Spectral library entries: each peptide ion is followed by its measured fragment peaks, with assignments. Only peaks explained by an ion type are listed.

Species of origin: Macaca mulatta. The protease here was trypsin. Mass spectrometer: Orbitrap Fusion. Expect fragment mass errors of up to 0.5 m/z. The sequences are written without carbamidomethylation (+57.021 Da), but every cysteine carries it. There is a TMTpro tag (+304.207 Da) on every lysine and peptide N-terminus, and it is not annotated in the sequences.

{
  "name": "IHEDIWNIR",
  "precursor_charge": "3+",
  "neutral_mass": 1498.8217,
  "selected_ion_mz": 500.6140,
  "peaks": [[278.23, 24, "b2^2"], [342.73, 22, "b3^2 or y5-NH3^2"], [400.28, 99, "b4^2"], [402.26, 19, "y3"], [418.34, 41, "b1"], [419.24, 7, "b1 M+1"], [456.78, 49, "b5^2"], [494.56, 48, "precursor-H2O^3"], [541.80, 10, "y8^2"], [549.86, 9, "b6^2"], [555.36, 35, "b2"], [556.36, 6, "b2 M+1"], [588.35, 100, "y4"], [589.35, 25, "y4 M+1"], [606.83, 15, "b7^2"], [701.50, 39, "y5"], [702.47, 13, "y5 M+1"], [816.49, 48, "y6"], [817.49, 23, "y6 M+1"], [945.53, 23, "y7"], [946.54, 12, "y7 M+1"]]
}
ID confidence: secure, 99%

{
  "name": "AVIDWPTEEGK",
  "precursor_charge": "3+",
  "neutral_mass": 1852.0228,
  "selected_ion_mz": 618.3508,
  "peaks": [[383.73, 7, "y4^2"], [451.30, 34, "y1"], [473.73, 27, "y6-H2O^2"], [482.73, 63, "y6^2"], [493.76, 8, "b6^2"], [508.34, 92, "y2"], [509.33, 13, "y2 M+1"], [544.24, 11, "b7^2"], [575.82, 12, "y7^2"], [588.37, 11, "b3"], [599.83, 60, "b8-H2O^2"], [608.85, 34, "b8^2"], [612.35, 25, "precursor-H2O^3"], [637.37, 45, "y3"], [638.45, 9, "y3 M+1"], [664.33, 25, "b9-H2O^2"], [673.35, 70, "b9^2"], [701.87, 18, "b10^2"], [703.46, 30, "b4"], [704.39, 7, "b4 M+1"], [889.47, 100, "b5"], [890.51, 39, "b5 M+1"], [964.47, 7, "y6"], [1087.51, 9, "b7"]]
}
ID confidence: secure, 99%

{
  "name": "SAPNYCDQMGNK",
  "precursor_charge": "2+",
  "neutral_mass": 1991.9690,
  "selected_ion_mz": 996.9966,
  "peaks": [[392.21, 14, "b1"], [451.29, 11, "y1"], [463.22, 27, "b2"], [565.35, 7, "y2"], [622.37, 41, "y3"], [674.42, 11, "b4"], [753.41, 27, "y4"], [801.41, 8, "y11^2"], [809.52, 5, "a5"], [837.51, 15, "b5"], [863.46, 9, "y5-H2O"], [864.46, 31, "y5-NH3"], [881.51, 63, "y5"], [882.52, 17, "y5 M+1"], [987.93, 7, "precursor-H2O^2"], [1112.49, 96, "b7"], [1113.50, 27, "b7 M+1"], [1156.53, 27, "y7"], [1240.55, 31, "b8"], [1241.59, 6, "b8 M+1"], [1319.54, 12, "y8"], [1371.58, 28, "b9"], [1372.65, 8, "b9 M+1"], [1428.60, 10, "b10"], [1433.68, 5, "y9"], [1513.69, 9, "y10-NH3"], [1530.68, 100, "y10"], [1531.71, 32, "y10 M+1"], [1542.64, 15, "b11"], [1543.57, 16, "b11 M+1"], [1601.64, 29, "y11"], [1602.59, 8, "y11 M+1"]]
}
ID confidence: secure, 99%

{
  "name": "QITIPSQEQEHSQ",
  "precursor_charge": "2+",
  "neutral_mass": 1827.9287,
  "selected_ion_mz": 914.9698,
  "peaks": [[371.24, 3, "y3"], [433.33, 8, "b1"], [546.37, 13, "b2"], [628.39, 8, "y5"], [647.44, 27, "b3"], [732.47, 6, "a4"], [739.29, 4, "y6-H2O"], [742.46, 25, "b4-H2O"], [757.34, 5, "y6"], [760.56, 94, "b4"], [798.46, 48, "b11^2"], [842.00, 39, "b12^2"], [905.96, 19, "precursor-H2O^2"], [1069.49, 100, "y9"], [1070.41, 22, "y9 M+1"], [1072.63, 3, "b7"], [1182.59, 9, "y10"], [1201.77, 13, "b8"], [1202.74, 4, "b8 M+1"], [1283.67, 18, "y11"], [1284.69, 5, "y11 M+1"], [1329.81, 13, "b9"], [1396.71, 12, "y12"], [1458.93, 33, "b10"], [1459.79, 12, "b10 M+1"]]
}
ID confidence: secure, 99%

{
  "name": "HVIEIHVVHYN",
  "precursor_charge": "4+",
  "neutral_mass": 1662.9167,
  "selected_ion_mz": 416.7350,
  "peaks": [[221.68, 23, "b1^2"], [271.17, 12, "b2^2"], [279.14, 8, "y2-NH3"], [296.16, 16, "y2"], [316.23, 7, "y5^2"], [345.39, 43, "b6^3"], [392.27, 66, "b4^2"], [433.25, 14, "y3"], [441.31, 55, "y7^2"], [442.35, 87, "b1"], [443.30, 11, "b1 M+1"], [457.34, 100, "b9^3"], [505.79, 16, "y8^2"], [517.34, 95, "b6^2"], [532.27, 22, "y4"], [533.28, 7, "y4 M+1"], [541.38, 13, "b2"], [562.31, 59, "y9^2"], [566.89, 18, "b7^2"], [611.89, 31, "y10^2"], [616.42, 39, "b8^2"], [631.38, 28, "y5"], [632.37, 9, "y5 M+1"], [684.98, 34, "b9^2"]]
}
ID confidence: secure, 99%

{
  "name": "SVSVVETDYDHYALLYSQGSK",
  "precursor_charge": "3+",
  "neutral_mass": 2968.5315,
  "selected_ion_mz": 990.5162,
  "peaks": [[451.29, 27, "y1"], [595.42, 40, "y3"], [723.55, 19, "y4"], [769.04, 54, "b11^2"], [786.03, 14, "y11^2"], [810.52, 52, "y5"], [850.44, 34, "b12^2"], [885.98, 59, "b13^2"], [905.62, 29, "b6"], [942.52, 100, "b14^2"], [973.64, 68, "y6"], [974.82, 12, "y6 M+1"], [999.02, 32, "b15^2"], [1080.52, 42, "b16^2"], [1086.66, 38, "y7"], [1121.66, 21, "b8"], [1124.11, 20, "b17^2"], [1179.10, 17, "b18-H2O^2"], [1199.80, 20, "y8"], [1200.70, 11, "y8 M+1"], [1270.78, 35, "y9"], [1399.76, 28, "b10"], [1433.80, 19, "y10"]]
}
ID confidence: secure, 99%